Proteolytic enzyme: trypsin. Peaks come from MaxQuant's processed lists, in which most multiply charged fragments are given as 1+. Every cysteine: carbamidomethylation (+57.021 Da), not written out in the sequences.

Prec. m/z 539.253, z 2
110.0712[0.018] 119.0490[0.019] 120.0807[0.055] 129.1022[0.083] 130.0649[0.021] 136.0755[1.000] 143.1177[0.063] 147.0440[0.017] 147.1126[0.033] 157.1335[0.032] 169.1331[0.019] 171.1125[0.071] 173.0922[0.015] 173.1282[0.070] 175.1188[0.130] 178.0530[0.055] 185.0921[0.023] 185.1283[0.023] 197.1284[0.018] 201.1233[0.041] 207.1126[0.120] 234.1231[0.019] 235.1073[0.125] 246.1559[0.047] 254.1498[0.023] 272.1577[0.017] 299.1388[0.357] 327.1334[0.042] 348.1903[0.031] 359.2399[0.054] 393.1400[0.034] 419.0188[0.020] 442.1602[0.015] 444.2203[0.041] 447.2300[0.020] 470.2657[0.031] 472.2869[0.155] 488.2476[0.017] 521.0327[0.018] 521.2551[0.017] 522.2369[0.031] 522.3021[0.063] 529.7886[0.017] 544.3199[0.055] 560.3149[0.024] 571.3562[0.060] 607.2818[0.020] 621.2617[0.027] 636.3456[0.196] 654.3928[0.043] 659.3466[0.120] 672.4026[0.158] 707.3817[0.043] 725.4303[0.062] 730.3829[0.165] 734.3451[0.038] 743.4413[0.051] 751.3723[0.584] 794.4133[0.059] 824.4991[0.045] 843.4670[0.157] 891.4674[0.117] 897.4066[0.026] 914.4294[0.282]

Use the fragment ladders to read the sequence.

From precursor m/z 539.253 and charge 2+, the neutral mass comes to 1076.491 Da.

y ions, from the C-terminus, starting at water plus a proton (19.018):
y1 175.1188: +156.1010 = R
y2 246.1559: +71.0371 = A
y3 359.2399: +113.0840 = L/I
y4 522.3021: +163.0622 = Y
y5 636.3456: +114.0435 = N
y6 751.3723: +115.0267 = D
y7 914.4294: +163.0571 = Y
Last y ion to whole peptide (MH+): 163.07 = Y

For the b series, read from the N-terminus and start from a proton (1.007):
b2 327.1334: +326.1261 = perhaps Y + Y
b3 442.1602: +115.0268 = D

Peptide match YYDNYIAR; calc. mass 1076.493 Da. Note that the steps do not separate L from I.

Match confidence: secure, 99%
Fragment matches:
immonium Y	136.0755
internal IA-CO	157.1335
y1	175.1188
internal IA	185.1283
y2	246.1559
a2	299.1388
b2	327.1334
internal YIA	348.1903
y3	359.2399
internal YDN	393.1400
b3	442.1602
y4	522.3021
y5	636.3456
y6-NH3	734.3451
y6	751.3723
y7-NH3	897.4066
y7	914.4294